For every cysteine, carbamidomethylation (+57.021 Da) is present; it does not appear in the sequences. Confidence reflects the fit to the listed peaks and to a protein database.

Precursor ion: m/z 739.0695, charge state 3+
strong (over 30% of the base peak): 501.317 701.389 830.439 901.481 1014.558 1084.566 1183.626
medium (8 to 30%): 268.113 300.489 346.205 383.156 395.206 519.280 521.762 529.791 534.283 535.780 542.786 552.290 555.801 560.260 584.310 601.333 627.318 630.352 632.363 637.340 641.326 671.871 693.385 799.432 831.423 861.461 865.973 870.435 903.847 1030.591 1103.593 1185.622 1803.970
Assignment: ITTNIGTTAQTVLAEAEAALAR
ID confidence: probable, 90%
Modified residues: none; Formula: C94H163N27O34; Calculated monoisotopic mass: 2214.1856 Da; Precursor error: +0.5 ppm; Observed mass: 2214.187 Da; Stretches of unproven order: I1-T7, T8-A9, Q10-V12, E15-A16, A18-R22
Peak labels: y5 501.317; y6 630.352; y8 830.439; y9 901.481; y10 1014.558; y13^2 671.871; b7 701.389; y16-18^2 799.432; b11-18 1084.566; b12-18 1183.626

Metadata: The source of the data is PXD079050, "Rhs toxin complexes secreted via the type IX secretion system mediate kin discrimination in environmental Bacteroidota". Material from Chryseobacterium nematophagum was analysed. Sample details: material: culture supernatant (secreted proteins); time: overnight culture; extract: TCA precipitation. Protease used: trypsin. Mass spectrometer: timsTOF HT.